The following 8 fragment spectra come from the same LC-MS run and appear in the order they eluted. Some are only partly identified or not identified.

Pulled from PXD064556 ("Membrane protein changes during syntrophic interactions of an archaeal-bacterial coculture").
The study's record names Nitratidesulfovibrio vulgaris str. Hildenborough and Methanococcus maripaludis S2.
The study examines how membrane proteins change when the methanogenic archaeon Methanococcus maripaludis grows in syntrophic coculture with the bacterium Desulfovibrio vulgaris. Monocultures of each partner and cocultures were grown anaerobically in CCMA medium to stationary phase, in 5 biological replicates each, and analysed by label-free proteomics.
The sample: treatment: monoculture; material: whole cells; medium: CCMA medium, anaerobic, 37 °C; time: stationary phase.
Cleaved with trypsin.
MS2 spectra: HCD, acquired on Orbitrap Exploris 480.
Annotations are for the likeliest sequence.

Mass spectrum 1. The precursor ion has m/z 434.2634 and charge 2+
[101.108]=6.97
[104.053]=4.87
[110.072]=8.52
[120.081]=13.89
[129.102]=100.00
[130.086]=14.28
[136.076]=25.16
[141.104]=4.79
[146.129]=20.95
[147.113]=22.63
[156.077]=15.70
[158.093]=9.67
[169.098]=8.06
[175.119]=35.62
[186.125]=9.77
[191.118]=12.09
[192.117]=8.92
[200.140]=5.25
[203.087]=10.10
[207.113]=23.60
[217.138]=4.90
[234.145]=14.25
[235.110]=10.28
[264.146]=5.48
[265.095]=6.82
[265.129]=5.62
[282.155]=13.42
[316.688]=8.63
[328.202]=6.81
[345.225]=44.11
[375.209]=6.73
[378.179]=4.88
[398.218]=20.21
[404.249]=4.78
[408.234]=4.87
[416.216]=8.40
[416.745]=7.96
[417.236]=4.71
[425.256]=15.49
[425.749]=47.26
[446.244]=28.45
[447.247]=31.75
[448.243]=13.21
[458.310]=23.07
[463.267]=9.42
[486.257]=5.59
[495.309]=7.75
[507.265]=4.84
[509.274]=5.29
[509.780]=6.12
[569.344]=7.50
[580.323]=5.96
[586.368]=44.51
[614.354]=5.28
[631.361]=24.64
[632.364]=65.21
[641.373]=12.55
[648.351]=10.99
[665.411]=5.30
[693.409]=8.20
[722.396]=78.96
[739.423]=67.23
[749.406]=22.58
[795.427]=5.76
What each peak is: 175.12 (y1), 345.23 (y3), 458.31 (y4), 586.37 (y5), 739.42 (y6), 282.16 (b2), 580.32 (b5), 693.41 (b6), 158.09 (y1-NH3), 328.20 (y3-NH3), 569.34 (y5-NH3), 722.40 (y6-NH3), 264.15 (b2-H2O), 265.13 (b2-NH3), 101.11 (a1), 665.41 (a6), 425.26 (prec-H2O 2+), 425.75 (prec-NH3 2+), 110.07 (H immonium)
Peptide candidates: {"KH[Oxidation]QIGIR": "probable, 90%"}

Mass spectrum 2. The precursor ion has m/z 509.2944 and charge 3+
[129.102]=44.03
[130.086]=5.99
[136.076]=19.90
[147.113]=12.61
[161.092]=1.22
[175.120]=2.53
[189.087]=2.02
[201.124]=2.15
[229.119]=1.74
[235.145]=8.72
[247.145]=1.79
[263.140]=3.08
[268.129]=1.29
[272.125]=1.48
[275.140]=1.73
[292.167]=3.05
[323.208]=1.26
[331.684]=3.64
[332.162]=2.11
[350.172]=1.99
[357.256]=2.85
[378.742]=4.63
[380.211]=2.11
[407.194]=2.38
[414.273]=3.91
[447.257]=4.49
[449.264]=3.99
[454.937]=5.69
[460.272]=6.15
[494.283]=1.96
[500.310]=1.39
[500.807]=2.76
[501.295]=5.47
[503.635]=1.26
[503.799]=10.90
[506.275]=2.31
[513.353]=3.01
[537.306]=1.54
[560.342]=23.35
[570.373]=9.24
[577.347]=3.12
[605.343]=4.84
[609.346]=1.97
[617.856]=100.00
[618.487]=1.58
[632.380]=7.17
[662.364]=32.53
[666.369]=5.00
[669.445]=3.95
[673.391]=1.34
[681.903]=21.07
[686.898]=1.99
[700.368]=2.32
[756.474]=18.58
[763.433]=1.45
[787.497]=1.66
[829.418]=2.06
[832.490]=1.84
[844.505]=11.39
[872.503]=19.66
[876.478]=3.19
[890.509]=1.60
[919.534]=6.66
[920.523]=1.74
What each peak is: 175.12 (y1), 666.37 (y5), 447.26 (y7 2+), 503.80 (y8 2+), 560.34 (y9 2+), 617.86 (y10 2+), 681.90 (y11 2+), 454.94 (y11 3+), 292.17 (b2), 407.19 (b3), 876.48 (y7-NH3), 609.35 (y10-NH3 2+), 673.39 (y11-NH3 2+), 275.14 (b2-NH3), 763.43 (prec 2+), 201.12 (DI-CO internal), 229.12 (DI internal), 136.08 (Y immonium)
Peptide candidates: {"YKDIIARPQH[Oxidation]LR": "uncertain, 60%", "YKDIIARP[Oxidation]QHLR": "outside chance, 15%"}

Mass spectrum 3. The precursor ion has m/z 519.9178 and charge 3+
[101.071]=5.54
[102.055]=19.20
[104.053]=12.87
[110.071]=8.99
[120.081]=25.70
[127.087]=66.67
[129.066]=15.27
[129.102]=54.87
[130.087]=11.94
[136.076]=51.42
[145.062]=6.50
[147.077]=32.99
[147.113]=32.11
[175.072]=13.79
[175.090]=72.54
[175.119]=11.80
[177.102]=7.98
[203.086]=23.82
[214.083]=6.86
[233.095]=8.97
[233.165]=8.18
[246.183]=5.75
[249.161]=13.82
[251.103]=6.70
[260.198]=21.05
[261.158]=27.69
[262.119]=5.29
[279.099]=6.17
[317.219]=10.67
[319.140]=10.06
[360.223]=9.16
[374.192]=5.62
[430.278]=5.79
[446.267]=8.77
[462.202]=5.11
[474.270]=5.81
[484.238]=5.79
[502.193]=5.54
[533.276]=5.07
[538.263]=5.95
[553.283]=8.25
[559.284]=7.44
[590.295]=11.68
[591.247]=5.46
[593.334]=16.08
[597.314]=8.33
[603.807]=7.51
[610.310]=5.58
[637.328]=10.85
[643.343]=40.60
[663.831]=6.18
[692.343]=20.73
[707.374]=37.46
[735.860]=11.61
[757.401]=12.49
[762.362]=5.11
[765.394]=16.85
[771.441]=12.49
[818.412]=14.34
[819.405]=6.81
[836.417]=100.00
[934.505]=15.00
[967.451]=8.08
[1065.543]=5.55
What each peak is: 147.11 (y1), 261.16 (y2), 360.22 (y3), 643.34 (y6), 771.44 (y7), 934.51 (y8), 1065.54 (y9), 533.28 (y9 2+), 590.30 (y10 2+), 663.83 (y11 2+), 692.34 (y12 2+), 735.86 (y13 2+), 175.07 (b2), 129.10 (y1-H2O), 130.09 (y1-NH3), 214.08 (b3-H2O), 591.25 (b11-NH3 2+), 147.08 (a2), 319.14 (GFN internal), 104.05 (M immonium), 120.08 (F immonium), 136.08 (Y immonium)
Peptide candidates: {"SSGFNMYKPADVNK": "secure, 99%"}

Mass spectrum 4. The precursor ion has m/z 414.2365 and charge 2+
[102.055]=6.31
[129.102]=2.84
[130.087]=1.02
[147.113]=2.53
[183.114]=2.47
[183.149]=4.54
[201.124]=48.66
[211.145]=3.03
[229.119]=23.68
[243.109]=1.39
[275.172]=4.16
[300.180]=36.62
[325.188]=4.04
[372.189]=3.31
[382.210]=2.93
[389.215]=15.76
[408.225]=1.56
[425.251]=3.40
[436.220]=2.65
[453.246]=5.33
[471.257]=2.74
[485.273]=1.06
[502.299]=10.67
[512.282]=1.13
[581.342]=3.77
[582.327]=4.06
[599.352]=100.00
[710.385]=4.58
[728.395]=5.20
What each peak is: 147.11 (y1), 275.17 (y3), 389.22 (y4), 502.30 (y5), 599.35 (y6), 300.18 (y6 2+), 728.40 (y7), 229.12 (b2), 129.10 (y1-H2O), 130.09 (y1-NH3), 372.19 (y4-NH3), 485.27 (y5-NH3), 582.33 (y6-NH3), 710.39 (y7-H2O), 201.12 (a2), 183.15 (PL-CO internal), 211.15 (PL internal), 243.11 (NGA internal), 325.19 (PLN internal), 382.21 (PLNG internal), 453.25 (PLNGA internal), 102.06 (E immonium)
Peptide candidates: {"VEPLNGAK": "secure, 99%"}

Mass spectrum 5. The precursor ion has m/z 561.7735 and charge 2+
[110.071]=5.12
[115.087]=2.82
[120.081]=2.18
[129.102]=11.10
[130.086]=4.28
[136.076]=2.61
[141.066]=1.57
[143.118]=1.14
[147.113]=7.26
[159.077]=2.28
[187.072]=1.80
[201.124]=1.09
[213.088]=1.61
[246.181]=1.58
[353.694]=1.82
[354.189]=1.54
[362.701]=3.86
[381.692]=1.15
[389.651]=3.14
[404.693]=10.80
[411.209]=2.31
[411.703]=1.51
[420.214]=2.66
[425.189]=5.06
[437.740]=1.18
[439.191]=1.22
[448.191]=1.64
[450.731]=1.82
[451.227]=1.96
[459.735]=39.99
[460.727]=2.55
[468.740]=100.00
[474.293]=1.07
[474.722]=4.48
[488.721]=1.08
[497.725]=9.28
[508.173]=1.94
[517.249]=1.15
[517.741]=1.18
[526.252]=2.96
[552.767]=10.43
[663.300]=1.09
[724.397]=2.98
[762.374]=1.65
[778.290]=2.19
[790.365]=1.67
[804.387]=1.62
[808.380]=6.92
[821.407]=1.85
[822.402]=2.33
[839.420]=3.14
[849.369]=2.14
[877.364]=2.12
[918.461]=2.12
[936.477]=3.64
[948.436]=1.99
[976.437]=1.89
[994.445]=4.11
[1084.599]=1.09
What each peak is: none made
Peptide candidates: unassigned

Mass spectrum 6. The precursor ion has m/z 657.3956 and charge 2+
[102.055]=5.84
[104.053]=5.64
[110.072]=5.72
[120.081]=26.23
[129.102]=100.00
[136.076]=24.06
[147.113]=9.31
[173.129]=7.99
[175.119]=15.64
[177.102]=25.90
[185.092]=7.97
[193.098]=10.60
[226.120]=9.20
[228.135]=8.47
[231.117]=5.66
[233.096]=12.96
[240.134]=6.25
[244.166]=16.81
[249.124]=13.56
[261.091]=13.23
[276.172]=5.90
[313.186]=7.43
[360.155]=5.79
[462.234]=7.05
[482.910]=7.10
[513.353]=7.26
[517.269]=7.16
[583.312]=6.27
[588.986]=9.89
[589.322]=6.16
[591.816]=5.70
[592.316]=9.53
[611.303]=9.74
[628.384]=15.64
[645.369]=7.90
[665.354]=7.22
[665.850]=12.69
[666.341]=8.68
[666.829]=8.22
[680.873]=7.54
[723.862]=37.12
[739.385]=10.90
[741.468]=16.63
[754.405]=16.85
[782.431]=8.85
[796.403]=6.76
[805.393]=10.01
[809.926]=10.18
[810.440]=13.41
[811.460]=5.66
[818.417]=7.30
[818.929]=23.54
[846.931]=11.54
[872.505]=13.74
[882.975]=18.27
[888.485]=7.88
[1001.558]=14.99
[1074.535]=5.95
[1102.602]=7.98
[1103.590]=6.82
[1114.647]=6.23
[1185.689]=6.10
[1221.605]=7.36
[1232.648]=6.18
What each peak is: 147.11 (y1), 888.49 (y8), 1001.56 (y9), 1114.65 (y10), 1185.69 (y11), 129.10 (y1-H2O), 102.06 (E immonium)
Peptide candidates: {"KAILENLNALSK": "probable, 90%"}

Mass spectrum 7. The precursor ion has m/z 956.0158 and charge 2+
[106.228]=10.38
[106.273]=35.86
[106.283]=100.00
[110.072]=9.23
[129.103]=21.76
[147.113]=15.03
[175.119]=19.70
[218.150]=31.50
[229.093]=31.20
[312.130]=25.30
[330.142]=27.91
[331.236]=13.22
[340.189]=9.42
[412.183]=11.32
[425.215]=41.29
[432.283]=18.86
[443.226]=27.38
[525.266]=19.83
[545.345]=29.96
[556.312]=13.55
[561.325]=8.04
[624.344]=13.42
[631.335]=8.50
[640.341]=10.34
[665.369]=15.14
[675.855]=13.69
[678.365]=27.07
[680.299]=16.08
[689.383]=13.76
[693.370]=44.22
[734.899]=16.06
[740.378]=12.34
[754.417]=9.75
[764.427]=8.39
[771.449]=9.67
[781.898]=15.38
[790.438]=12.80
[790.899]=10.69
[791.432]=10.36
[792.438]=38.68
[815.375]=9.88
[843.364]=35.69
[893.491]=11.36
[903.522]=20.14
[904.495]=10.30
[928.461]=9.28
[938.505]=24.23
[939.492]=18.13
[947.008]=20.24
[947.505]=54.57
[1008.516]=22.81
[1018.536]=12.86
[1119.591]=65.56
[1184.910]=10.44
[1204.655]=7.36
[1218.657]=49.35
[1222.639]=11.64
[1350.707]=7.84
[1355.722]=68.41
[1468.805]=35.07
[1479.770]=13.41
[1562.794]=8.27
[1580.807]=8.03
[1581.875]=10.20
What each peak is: 147.11 (y1), 218.15 (y2), 331.24 (y3), 432.28 (y4), 561.33 (y5), 689.38 (y7), 790.44 (y8), 903.52 (y9), 1018.54 (y10), 1119.59 (y11), 1218.66 (y12), 1355.72 (y13), 678.37 (y13 2+), 1468.81 (y14), 734.90 (y14 2+), 1581.88 (y15), 229.09 (b2), 330.14 (b3), 443.23 (b4), 556.31 (b5), 693.37 (b6), 792.44 (b7), 893.49 (b8), 1008.52 (b9), 1222.64 (b11), 640.34 (b12 2+), 1350.71 (b13), 675.86 (b13 2+), 740.38 (b14 2+), 1580.81 (b15), 790.90 (b15 2+), 129.10 (y1-H2O), 312.13 (b3-H2O), 425.22 (b4-H2O), 631.34 (b12-H2O 2+), 1562.79 (b15-H2O), 781.90 (b15-H2O 2+), 947.01 (prec-H2O 2+), 947.51 (prec-NH3 2+), 110.07 (H immonium)
Peptide candidates: {"NNTILHVTDLTGAETIAK": "secure, 99%"}

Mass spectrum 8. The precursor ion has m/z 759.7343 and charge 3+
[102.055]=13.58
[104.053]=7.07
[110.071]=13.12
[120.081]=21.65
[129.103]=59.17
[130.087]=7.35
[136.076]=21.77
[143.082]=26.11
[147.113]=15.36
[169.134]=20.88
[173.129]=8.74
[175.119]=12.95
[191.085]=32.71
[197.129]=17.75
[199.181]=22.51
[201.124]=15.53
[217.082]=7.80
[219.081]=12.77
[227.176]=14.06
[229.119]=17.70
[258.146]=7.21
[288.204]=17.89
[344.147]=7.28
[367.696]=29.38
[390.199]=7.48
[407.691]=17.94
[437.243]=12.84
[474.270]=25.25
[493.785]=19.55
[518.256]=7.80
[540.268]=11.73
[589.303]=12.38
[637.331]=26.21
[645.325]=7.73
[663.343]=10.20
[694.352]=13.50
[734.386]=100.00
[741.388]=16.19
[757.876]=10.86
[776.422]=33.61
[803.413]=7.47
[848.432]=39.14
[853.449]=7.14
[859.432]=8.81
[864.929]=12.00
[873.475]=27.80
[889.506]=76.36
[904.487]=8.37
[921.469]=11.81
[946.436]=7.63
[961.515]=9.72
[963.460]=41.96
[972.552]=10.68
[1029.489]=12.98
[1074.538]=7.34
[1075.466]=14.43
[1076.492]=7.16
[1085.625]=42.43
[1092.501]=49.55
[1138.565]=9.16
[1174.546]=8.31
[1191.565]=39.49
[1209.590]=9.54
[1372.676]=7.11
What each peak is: 175.12 (y1), 288.20 (y2), 474.27 (y4), 637.33 (y5), 734.39 (y6), 367.70 (y6 2+), 848.43 (y7), 963.46 (y8), 1092.50 (y9), 1191.57 (y10), 694.35 (y12 2+), 227.18 (b2), 776.42 (b6), 889.51 (b7), 493.79 (b8 2+), 1085.63 (b9), 946.44 (y8-NH3), 1075.47 (y9-NH3), 1174.55 (y10-NH3), 921.47 (b16-H2O 2+), 199.18 (a2), 169.13 (PV-CO internal), 197.13 (PV internal), 201.12 (VE-CO internal), 229.12 (VE internal), 258.15 (EK internal), 344.15 (VED internal), 540.27 (PVVED internal), 102.06 (E immonium), 136.08 (Y immonium)
Peptide candidates: {"IIEKYEIPVVEDNPYGELR as its M+1 isotope": "secure, 99%"}